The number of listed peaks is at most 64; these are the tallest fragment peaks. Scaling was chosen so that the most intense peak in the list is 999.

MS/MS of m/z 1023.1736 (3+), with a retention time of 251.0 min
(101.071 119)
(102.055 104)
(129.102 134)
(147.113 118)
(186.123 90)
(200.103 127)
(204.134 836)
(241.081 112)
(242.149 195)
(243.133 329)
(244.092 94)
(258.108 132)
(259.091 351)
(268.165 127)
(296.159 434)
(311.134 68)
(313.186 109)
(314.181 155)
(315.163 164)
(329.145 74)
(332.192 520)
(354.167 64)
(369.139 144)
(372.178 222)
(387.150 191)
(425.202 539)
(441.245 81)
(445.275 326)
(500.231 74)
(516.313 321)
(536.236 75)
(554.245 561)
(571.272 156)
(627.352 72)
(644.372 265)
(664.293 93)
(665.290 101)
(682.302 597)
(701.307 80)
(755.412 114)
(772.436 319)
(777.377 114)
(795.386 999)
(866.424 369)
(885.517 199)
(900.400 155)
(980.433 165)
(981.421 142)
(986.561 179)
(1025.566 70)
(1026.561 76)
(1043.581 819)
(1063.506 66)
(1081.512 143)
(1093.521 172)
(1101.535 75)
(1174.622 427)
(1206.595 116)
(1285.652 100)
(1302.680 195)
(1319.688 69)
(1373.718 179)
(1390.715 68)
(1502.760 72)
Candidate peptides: {"(pyro)-QALEEQLAQSLQDQEAQMGTLQQALQGK": "confident, 99%"}
Elemental formula: C128H211N37O48S
Calculated monoisotopic mass: 3066.4928 Da
Precursor error: +2.0 ppm
Organism: Homo sapiens
Fragment matches:
101.071,Imm-Q
102.055,Imm-E
129.102,y1-H2O
147.113,y1
186.123,y2-H2O
200.103,int. AQ
204.134,y2
241.081,int. EE-H2O
242.149,int. QL
243.133,int. LE
244.092,int. QD
258.108,int. EQ
259.091,int. EE
268.165,a3
296.159,b3
311.134,int. QEA-H2O
313.186,int. QLA
314.181,y3-H2O
315.163,y3-NH3
329.145,int. QEA
332.192,y3
354.167,int. LEE-H2O
369.139,int. EEQ-H2O
372.178,int. LEE
387.150,int. EEQ
425.202,b4
441.245,int. QLAQ
445.275,y4
500.231,int. LEEQ
516.313,y5
536.236,b5-H2O
554.245,b5
644.372,y6
664.293,b6-H2O
682.302,b6
772.436,y7
777.377,b7-H2O
795.386,b7
866.424,b8
885.517,y8
986.561,y9
1025.566,y10-H2O
1026.561,y10-NH3
1043.581,y10
1063.506,b10-H2O
1081.512,b10
1101.535,y20²⁺
1174.622,y11
1285.652,y12-NH3
1302.680,y12
1373.718,y13
1502.760,y14

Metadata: Sample: Homo sapiens. The sample: material: primary fallopian tube epithelial cells. The protein sample was treated with trypsin for digestion. Fragmentation = HCD.